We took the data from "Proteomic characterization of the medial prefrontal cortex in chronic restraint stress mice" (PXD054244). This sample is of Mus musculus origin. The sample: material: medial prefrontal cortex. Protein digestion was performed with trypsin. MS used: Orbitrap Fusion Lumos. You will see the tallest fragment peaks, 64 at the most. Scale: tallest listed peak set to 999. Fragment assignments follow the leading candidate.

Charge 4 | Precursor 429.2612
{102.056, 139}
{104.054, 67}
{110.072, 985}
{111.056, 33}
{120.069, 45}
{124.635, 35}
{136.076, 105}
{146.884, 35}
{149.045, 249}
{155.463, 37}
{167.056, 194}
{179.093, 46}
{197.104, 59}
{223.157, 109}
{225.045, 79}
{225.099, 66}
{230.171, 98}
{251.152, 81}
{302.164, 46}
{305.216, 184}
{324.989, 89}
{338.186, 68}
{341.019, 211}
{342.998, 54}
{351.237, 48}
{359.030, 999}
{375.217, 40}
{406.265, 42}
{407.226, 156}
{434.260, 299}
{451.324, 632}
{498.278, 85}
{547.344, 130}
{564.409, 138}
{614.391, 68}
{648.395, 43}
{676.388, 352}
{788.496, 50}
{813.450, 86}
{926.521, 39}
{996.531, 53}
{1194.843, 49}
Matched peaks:
* 451.324 = y1 +K[TMTpro]
* 564.409 = y2 +I
* 351.237 = y3^2 +H
* 788.496 = y4 +S
* 434.260 = b1 +[TMTpro]-E
* 547.344 = b2 +L
* 676.388 = b3 +E
* 813.450 = b4 +H
* 407.226 = b4^2
* 926.521 = b5 +L
* 498.278 = b6-H2O^2
* 406.265 = a1
* 648.395 = a3
* 197.104 = int SH-CO
* 223.157 = int HL-CO
* 225.099 = int SH
* 251.152 = int HL
* 338.186 = int HLS
* 102.056 = imm(E)
* 110.072 = imm(H)
* 305.216 = intact tag
Peptide call: [TMTpro]-ELEHLSHIK[TMTpro]
Estimated confidence: high, 99%
Calculated mass: 1713.0070 Da; Precursor mass error: +5.0 ppm; Matched intensity: 59%; Bond coverage: 8 of 8; Source protein: THO complex subunit 7 homolog (Thoc7, Q7TMY4); Location: 145-153; Stretches of unproven order: none